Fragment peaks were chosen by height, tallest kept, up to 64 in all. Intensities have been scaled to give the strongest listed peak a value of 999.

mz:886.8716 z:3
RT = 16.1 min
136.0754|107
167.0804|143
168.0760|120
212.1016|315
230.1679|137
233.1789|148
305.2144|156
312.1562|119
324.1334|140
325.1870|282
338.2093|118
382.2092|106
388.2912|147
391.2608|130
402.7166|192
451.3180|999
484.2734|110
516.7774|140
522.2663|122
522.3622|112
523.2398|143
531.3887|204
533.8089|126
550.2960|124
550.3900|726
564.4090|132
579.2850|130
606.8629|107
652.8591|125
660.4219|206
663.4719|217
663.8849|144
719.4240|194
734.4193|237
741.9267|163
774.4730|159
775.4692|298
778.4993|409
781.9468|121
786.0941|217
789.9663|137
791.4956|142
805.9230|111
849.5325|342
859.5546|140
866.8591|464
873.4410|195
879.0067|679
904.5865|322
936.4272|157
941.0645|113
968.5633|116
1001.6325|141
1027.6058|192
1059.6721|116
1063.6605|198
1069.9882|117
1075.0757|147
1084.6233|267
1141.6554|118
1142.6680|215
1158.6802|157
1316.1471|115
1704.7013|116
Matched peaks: 212.1016 = internal-GGP; 305.2144 = tag ion; 325.1870 = internal-PNI; 382.2092 = internal-GPNI; 451.3180 = y1; 531.3887 = b2; 550.3900 = y2; 660.4219 = b3; 663.4719 = y3; 741.9267 = b11^2; 774.4730 = b4; 778.4993 = y4; 789.9663 = b12-NH3^2; 849.5325 = y5; 941.0645 = b15^2; 1027.6058 = b6-NH3; 1063.6605 = y7; 1084.6233 = b7-NH3; 1141.6554 = b8-NH3; 1158.6802 = b8
Top hit: [TMTpro]-ILENLR[Deamidated]GGPNIITLADIVK[TMTpro]
ID confidence: 45%
Competing matches: [TMTpro]-ILEN[Deamidated]LRGGPNIITLADIVK[TMTpro] (confidence 20%)
Precursor neutral mass: 2657.593 Da

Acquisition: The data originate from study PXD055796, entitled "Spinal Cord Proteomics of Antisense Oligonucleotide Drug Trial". The sample is from Homo sapiens. Sample conditions: run type: fraction series; material: spinal cord tissue; extract: high-pH reversed-phase peptide fraction; fraction: 28. Enzymatic digestion was performed using trypsin. Acquired on Orbitrap Astral with HCD.